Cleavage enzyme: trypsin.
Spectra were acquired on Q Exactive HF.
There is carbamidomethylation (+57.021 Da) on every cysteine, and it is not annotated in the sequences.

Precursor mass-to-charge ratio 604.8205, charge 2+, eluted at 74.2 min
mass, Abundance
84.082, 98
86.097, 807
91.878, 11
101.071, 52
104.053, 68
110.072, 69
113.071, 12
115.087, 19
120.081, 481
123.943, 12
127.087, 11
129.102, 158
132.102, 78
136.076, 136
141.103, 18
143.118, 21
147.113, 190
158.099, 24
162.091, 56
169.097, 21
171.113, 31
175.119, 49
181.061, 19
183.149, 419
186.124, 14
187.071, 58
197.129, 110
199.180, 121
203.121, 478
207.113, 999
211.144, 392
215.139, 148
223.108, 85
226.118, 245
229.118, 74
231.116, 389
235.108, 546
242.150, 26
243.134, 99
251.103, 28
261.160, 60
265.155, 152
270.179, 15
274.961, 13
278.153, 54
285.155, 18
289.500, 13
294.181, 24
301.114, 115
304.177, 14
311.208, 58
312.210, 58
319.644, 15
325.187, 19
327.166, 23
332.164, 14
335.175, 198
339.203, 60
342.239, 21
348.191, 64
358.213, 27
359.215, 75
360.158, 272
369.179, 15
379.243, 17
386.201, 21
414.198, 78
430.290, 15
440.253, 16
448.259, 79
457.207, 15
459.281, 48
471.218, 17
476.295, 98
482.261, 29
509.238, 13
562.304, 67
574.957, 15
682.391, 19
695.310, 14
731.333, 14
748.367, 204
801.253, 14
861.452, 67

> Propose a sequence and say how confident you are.
* SFLLGENIGMK [almost certain]

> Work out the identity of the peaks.
m/z 84.082: imm(K-NH3)
m/z 86.097: imm(L/I)
m/z 104.053: imm(M)
m/z 120.081: imm(F)
m/z 129.102: y1-H2O
m/z 143.118: internal LG-CO
m/z 147.113: y1
m/z 171.113: internal LG
m/z 187.071: internal GE
m/z 207.113: a2
m/z 235.108: b2
m/z 261.160: internal FL
m/z 278.153: y2
m/z 285.155: internal NIG
m/z 301.114: internal GEN
m/z 335.175: y3
m/z 348.191: b3
m/z 414.198: internal LGEN
m/z 448.259: y4
m/z 562.304: y5
m/z 731.333: y7-NH3
m/z 748.367: y7
m/z 861.452: y8

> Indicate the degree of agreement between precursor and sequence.
The m/z should be 604.8208 in theory, so the error is -0.5 ppm.

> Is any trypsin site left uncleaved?
None.

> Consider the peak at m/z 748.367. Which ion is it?
The signal at m/z 748.367 corresponds to y7, namely the last 7 residues (GENIGMK), charge 1+.

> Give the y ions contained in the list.
y1, y2, y3, y4, y5, y7 and y8.